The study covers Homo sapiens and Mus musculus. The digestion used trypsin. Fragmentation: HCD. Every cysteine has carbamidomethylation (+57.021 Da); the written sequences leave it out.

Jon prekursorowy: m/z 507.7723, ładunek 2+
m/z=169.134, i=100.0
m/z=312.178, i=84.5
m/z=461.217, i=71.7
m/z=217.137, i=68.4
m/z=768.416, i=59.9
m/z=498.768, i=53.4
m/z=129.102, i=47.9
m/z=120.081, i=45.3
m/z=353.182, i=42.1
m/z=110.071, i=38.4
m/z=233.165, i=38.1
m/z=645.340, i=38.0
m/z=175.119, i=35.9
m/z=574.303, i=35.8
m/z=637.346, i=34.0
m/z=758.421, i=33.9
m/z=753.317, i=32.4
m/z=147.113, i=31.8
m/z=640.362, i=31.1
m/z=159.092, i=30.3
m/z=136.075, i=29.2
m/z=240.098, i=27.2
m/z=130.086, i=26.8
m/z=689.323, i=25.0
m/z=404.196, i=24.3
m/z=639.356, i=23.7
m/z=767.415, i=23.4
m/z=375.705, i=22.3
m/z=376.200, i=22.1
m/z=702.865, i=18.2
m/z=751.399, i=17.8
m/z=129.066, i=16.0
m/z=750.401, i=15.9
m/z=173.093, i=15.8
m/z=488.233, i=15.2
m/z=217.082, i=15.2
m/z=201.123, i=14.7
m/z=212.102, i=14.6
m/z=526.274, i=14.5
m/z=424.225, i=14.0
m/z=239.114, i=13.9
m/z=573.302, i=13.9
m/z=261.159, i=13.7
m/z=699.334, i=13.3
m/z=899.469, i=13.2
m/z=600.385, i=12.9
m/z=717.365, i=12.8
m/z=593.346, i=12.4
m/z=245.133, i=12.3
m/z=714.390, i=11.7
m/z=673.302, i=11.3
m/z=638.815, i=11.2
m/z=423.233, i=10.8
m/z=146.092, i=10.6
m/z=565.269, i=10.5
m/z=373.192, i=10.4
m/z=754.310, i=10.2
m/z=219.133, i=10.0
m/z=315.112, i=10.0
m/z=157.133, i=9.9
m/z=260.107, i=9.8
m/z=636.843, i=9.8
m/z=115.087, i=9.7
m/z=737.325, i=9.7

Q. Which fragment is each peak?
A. 147.113 y1 +K, 404.196 y3 +PC, 461.217 y4 +G, 574.303 y5 +I, 645.340 y6 +A, 758.421 y7 +L, 129.102 y1-H2O, 130.086 y1-NH3, 239.114 b2-H2O, 240.098 b2-NH3, 353.182 b3-NH3, 423.233 b4-H2O, 593.346 b6-H2O, 498.768 precursor-H2O^2, 315.112 internal GPC

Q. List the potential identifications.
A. QQLAIGPCK (0.99)

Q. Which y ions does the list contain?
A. y1, y3, y4, y5, y6 and y7.

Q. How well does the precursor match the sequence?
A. The theoretical m/z is 507.7737, which gives an error of -2.7 ppm.